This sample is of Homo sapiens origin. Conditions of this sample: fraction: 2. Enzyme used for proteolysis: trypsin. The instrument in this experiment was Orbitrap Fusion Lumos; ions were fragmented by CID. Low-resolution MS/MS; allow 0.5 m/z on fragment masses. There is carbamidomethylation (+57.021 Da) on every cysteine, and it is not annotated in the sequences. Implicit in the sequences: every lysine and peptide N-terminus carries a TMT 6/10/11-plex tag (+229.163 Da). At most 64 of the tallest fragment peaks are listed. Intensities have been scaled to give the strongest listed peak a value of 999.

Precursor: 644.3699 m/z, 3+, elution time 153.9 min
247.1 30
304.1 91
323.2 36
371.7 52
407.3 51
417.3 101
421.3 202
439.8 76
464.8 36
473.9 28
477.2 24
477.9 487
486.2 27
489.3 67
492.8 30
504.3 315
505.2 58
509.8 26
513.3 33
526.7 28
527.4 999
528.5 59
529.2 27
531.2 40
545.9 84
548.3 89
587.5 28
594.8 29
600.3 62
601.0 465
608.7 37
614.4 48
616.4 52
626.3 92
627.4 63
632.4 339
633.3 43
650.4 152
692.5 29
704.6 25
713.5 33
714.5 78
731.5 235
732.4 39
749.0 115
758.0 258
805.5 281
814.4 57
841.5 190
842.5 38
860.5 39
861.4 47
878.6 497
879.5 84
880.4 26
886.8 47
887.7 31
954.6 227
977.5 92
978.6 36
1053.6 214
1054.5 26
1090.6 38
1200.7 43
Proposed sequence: GFNPPVLVFVQSIER
Confidence: 99%
Modifications: only the fixed ones
Chemical formula: C88[13C]4H144N21[15N]O23
Theoretical neutral mass: 1930.0879 Da
Mass error: -0.0 ppm
Intensity explained: 85%
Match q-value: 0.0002
Neutral mass: 1930.088 Da
Stretches of unproven order: G1-N3, P4-V6, E14-R15
Marked peaks: 304.1 (y2) | 417.3 (y3) | 421.3 (b6^2) | 439.8 (y7^2) | 477.9 (b7^2) | 486.2 (y4-H2O) | 489.3 (y8^2) | 504.3 (y4) | 505.2 (y4 iso1) | 527.4 (b8^2) | 545.9 (y9^2) | 548.3 (b3) | 601.0 (b9^2) | 614.4 (y5-H2O) | 632.4 (y5) | 633.3 (y5 iso1) | 650.4 (b10^2) | 692.5 (y12^2) | 713.5 (y6-H2O) | 731.5 (y6) | 732.4 (y6 iso1) | 749.0 (b12-H2O^2) | 758.0 (b12^2) | 805.5 (b13-H2O^2) | 841.5 (b6) | 842.5 (b6 iso1) | 860.5 (y7-H2O) | 861.4 (y7-NH3) | 878.6 (y7) | 879.5 (y7 iso1) | 954.6 (b7) | 977.5 (y8) | 978.6 (y8 iso1) | 1053.6 (b8) | 1054.5 (b8 iso1) | 1090.6 (y9) | 1200.7 (b9)